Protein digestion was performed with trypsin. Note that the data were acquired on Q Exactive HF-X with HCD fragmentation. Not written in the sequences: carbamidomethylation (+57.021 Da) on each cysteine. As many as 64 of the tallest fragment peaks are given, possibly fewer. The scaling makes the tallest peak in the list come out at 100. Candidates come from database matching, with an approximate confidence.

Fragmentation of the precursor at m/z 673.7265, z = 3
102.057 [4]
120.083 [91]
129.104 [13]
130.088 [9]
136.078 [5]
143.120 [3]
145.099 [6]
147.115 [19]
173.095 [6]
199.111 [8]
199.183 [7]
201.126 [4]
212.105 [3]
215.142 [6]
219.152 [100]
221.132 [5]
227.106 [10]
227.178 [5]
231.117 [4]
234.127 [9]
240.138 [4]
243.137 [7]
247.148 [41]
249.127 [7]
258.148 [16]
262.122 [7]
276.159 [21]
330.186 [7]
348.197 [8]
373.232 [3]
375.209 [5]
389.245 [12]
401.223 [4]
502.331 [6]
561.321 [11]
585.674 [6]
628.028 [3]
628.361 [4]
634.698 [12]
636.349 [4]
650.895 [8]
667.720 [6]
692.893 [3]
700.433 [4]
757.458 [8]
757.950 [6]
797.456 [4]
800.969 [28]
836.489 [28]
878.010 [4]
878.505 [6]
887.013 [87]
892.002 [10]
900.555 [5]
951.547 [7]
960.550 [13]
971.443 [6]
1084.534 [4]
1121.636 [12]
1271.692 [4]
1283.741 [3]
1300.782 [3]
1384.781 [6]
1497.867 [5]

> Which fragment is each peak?
147.115 [y1] | 276.159 [y2] | 389.245 [y3] | 502.331 [y4] | 900.555 [y8] | 1300.782 [y11] | 650.895 [y11++] | 700.433 [y12++] | 757.458 [y13++] | 800.969 [y14++] | 836.489 [y15++] | 887.013 [y16++] | 960.550 [y17++] | 247.148 [b2] | 348.197 [b3] | 129.104 [y1-H2O] | 130.088 [y1-NH3] | 258.148 [y2-H2O] | 878.010 [y16-H2O++] | 878.505 [y16-NH3++] | 951.547 [y17-H2O++] | 330.186 [b3-H2O] | 401.223 [b4-H2O] | 219.152 [a2] | 667.720 [precursor-H2O+++] | 145.099 [internal TA-CO] | 173.095 [internal TA] | 199.183 [internal IL-CO] | 215.142 [internal TI] | 221.132 [internal FT-CO] | 227.178 [internal IL] | 231.117 [internal FT-H2O] | 243.137 [internal IE] | 249.127 [internal FT] | 102.057 [E immonium] | 120.083 [F immonium]

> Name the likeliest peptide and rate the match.
VFTASNVMIRPSTILIEK - firm

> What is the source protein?
Quaternary amine transport ATP-binding protein (CKN69_11000, A0A2R8A0R0, Carnobacterium divergens), residues 272 to 289.

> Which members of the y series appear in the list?
y1, y2, y3, y4, y8, y11, y12, y13, y14, y15, y16 and y17.

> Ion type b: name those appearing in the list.
b2 and b3.